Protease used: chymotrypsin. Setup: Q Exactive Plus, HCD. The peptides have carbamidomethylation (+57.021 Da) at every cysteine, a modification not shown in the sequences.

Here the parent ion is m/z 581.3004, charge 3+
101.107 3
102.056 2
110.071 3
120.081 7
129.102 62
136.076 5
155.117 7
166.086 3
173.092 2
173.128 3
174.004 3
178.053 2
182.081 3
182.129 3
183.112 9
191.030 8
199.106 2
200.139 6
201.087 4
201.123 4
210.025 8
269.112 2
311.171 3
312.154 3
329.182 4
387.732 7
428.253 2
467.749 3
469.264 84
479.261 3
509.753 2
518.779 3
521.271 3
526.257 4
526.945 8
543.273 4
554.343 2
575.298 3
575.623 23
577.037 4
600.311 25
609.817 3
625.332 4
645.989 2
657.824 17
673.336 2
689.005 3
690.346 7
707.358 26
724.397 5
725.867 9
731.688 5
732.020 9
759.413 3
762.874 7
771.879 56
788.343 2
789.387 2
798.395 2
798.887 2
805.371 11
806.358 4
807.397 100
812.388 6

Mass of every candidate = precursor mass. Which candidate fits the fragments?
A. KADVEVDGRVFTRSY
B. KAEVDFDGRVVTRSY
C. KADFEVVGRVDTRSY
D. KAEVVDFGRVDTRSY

B, i.e. KAEVDFDGRVVTRSY.

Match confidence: 99%
What each peak is: y1 (182.081), y2 (269.112), y4 (526.257), y5 (625.332), y6 (724.397), y8++ (469.264), y10++ (600.311), y11++ (657.824), y12++ (707.358), y13++ (771.879), y14++ (807.397), b2 (200.139), b3 (329.182), b4 (428.253), b5 (543.273), b6 (690.346), b7 (805.371), b9++ (509.753), y13-H2O++ (762.874), y14-H2O++ (798.395), y14-NH3++ (798.887), b2-H2O (182.129), b2-NH3 (183.112), b3-H2O (311.171), b3-NH3 (312.154), b7-NH3 (788.343), a1 (101.107), precursor-H2O+++ (575.298), precursor-NH3+++ (575.623), AE-CO internal (173.092), VT-CO internal (173.128), AE internal (201.087), VT internal (201.123), E immonium (102.056), F immonium (120.081), Y immonium (136.076)